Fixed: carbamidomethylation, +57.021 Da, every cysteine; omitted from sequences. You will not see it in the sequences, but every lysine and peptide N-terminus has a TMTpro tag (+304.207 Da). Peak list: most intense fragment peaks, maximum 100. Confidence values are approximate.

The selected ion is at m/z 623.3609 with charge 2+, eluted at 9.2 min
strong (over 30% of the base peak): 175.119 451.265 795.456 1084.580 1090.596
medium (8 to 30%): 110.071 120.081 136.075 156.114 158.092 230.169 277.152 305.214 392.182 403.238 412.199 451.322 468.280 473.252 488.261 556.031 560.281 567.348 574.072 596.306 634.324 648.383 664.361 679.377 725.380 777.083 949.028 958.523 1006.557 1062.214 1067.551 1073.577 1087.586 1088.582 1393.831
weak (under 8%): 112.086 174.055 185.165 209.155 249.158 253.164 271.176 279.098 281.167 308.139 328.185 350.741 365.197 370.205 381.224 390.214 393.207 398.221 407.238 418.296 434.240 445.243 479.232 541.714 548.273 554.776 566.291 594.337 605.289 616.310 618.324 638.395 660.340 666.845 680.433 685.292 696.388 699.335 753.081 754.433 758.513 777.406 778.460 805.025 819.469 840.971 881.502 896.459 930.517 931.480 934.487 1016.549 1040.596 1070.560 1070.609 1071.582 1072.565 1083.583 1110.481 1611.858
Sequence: YVLDYLR
Confidence: 0.99
Modified residues: only the fixed ones | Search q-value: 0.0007 | Protein match: BTB/POZ domain-containing protein KCTD8 (KCTD8, Q6ZWB6) | Position in protein: 108-114 | Neutral mass: 1244.707 Da
Fragment annotation: y3 451.265; y1 175.119; b4 795.456; Imm-Y 136.075; b2 567.348; b5 958.523; y1-NH3 158.092; tag ion 305.214; b1 468.280; y5 679.377; int. LDY 392.182; y6 778.460; Imm-R-NH3 112.086; int. VLD 328.185; y2-NH3 271.176; y4 566.291; b3 680.433; y3-NH3 434.240

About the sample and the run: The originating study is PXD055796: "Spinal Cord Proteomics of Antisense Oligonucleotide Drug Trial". Taxon: Homo sapiens. Experimental condition: run type: fraction series; material: spinal cord tissue; extract: high-pH reversed-phase peptide fraction; fraction: 06. The digestion used trypsin. Peptides were fragmented with HCD and the spectra were recorded on Orbitrap Astral.